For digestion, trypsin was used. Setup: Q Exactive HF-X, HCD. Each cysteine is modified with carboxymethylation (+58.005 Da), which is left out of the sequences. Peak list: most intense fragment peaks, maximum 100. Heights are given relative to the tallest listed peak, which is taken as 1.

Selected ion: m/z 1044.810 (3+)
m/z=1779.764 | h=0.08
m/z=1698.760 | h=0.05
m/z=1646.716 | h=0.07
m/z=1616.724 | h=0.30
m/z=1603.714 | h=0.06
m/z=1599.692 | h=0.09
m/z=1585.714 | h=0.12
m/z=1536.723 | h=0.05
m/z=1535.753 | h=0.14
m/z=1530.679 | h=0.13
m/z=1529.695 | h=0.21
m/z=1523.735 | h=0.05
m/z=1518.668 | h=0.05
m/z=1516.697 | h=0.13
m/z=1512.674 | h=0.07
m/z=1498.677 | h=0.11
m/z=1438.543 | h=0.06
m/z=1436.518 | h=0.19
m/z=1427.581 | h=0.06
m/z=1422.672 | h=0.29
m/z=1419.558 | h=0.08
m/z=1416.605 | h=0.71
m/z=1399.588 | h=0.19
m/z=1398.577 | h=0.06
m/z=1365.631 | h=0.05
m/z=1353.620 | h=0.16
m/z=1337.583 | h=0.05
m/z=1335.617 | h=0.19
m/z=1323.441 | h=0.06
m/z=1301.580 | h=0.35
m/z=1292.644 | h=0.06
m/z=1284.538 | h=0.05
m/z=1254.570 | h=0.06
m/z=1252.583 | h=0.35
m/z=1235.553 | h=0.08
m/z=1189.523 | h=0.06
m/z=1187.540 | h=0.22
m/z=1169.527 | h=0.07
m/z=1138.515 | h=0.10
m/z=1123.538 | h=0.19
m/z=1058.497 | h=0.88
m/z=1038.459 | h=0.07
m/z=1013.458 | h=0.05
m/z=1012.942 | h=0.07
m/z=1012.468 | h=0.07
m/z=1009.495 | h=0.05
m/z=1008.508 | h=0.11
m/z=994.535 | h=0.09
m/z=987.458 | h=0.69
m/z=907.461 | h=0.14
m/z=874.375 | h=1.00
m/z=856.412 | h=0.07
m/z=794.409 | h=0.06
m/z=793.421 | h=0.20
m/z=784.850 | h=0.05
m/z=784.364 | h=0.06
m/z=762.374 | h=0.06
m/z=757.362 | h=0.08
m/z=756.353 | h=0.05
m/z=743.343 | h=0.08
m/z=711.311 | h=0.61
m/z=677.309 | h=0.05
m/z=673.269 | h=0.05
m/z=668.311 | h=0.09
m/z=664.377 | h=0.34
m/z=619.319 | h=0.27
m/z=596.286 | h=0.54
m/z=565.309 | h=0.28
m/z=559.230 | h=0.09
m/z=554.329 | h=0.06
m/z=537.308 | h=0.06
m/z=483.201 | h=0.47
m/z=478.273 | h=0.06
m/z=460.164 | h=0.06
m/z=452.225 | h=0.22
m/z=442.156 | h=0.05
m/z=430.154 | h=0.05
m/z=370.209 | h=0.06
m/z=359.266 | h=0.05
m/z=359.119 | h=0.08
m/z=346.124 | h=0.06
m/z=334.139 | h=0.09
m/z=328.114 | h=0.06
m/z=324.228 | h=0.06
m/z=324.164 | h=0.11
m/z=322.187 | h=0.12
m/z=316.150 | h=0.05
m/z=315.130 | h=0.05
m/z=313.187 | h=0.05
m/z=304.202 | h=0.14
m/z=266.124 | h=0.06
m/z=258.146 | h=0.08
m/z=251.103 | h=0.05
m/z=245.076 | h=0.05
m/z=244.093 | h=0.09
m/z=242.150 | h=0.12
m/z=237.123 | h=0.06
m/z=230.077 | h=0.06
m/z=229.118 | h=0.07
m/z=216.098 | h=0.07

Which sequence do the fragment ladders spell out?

Precursor neutral mass is 3131.408 Da (m/z 1044.810, charge state 3+).

Stepping through the y ions from the C-terminus, beginning from water plus a proton (19.018):
y2 322.187: +303.169 = possibly F + R (order not shown)
y3 483.201: +161.014 = C(+58.01)
y4 596.286: +113.085 = L/I
y5 711.311: +115.025 = D
y6 874.375: +163.064 = Y
y7 987.458: +113.083 = L/I
y8 1058.497: +71.039 = A
y9 1187.540: +129.043 = E
y10 1301.580: +114.040 = N
y11 1416.605: +115.025 = D
y12 1529.695: +113.090 = L/I
y13 1616.724: +87.029 = S
Intact peptide (MH+) less the final y ion: 1515.69 = a gap of unknown composition

b ladder as read from the N-terminus, with a proton (1.007) as the base:
b ion 324.164: +323.157 = possibly H + W (order not shown)
b ion 452.225: +128.061 = Q
b ion 565.309: +113.084 = L/I
b ion 664.377: +99.068 = V
b ion 793.421: +129.044 = E
b ion 907.461: +114.040 = N
b ion 1008.508: +101.047 = T
b ion 1123.538: +115.030 = D
b ion 1252.583: +129.045 = E
b ion 1353.620: +101.037 = T
b ion 1516.697: +163.077 = Y
b ion 1603.714: +87.017 = S

The steps fix [323.157 Da]QLVENTDETYSLDNEALYDLC[303.169 Da], where a mass stands for residues that they leave open. L = Leu or Ile.

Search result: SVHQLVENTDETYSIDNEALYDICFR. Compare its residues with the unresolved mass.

SVH accounts for the 323.157 gap (calc. 323.159).
FR accounts for the 303.169 gap (calc. 303.170).
Calculated mass 3131.403 Da; observed 3131.408 Da.

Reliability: secure
What each peak is:
- internal-NT, 216.10
- internal-VE, 229.12
- internal-DN, 230.08
- internal-QL, 242.15
- internal-EN, 244.09
- internal-DE, 245.08
- internal-YS, 251.10
- internal-HQ, 266.12
- internal-NEA, 315.13
- internal-SID, 316.15
- y2, 322.19
- b3, 324.16
- internal-TDE-H2O, 328.11
- internal-TDE, 346.12
- internal-DNE, 359.12
- internal-DNEA, 430.15
- b4, 452.23
- internal-ENTD, 460.16
- internal-VHQL, 478.27
- y3, 483.20
- b5, 565.31
- y4, 596.29
- b6, 664.38
- b12-H2O 2+, 668.31
- y5, 711.31
- b7, 793.42
- y6, 874.38
- b8, 907.46
- y7, 987.46
- b9, 1008.51
- y8, 1058.50
- b10, 1123.54
- y9-H2O, 1169.53
- y9, 1187.54
- b11-NH3, 1235.55
- b11, 1252.58
- y10, 1301.58
- b12-H2O, 1335.62
- b12, 1353.62
- y11-NH3, 1399.59
- y11, 1416.61
- b13-H2O, 1498.68
- y12-NH3, 1512.67
- b13, 1516.70
- y12, 1529.70
- b14-H2O, 1585.71
- y13-NH3, 1599.69
- b14, 1603.71
- y13, 1616.72